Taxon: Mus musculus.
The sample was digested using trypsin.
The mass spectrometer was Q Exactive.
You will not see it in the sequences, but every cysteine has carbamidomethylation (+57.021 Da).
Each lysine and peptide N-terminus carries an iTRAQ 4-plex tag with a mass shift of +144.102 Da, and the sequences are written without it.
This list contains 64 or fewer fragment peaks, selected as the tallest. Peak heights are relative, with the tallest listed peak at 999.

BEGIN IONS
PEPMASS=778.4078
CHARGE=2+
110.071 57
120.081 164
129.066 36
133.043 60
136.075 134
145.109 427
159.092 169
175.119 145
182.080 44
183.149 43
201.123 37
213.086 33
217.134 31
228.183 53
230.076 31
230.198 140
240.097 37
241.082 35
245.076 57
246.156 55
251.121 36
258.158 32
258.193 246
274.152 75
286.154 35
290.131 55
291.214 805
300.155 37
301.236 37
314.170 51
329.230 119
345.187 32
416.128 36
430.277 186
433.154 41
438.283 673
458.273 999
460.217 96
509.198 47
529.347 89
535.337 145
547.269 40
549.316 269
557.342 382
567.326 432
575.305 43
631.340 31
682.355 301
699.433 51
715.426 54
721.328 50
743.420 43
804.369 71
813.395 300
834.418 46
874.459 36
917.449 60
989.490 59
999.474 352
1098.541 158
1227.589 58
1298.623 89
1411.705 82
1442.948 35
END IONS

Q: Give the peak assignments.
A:
120.081,imm. F
145.109,cleaved tag
159.092,imm. W
230.198,a1
245.076,DE internal
258.158,VW-CO internal
258.193,b1
286.154,VW internal
291.214,y1
300.155,AEV internal
301.236,a2
329.230,b2
430.277,a3
433.154,WMD internal
438.283,y2
458.273,b3
529.347,a4
549.316,y3-H2O
557.342,b4
567.326,y3
682.355,y4
715.426,a5
743.420,b5
813.395,y5
874.459,b6
989.490,b7
999.474,y6
1098.541,y7
1227.589,y8
1298.623,y9

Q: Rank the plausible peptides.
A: LAEVWMDEFK
Assignment confidence: near certain

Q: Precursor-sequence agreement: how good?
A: Error +0.9 ppm vs. calculated m/z 778.4071.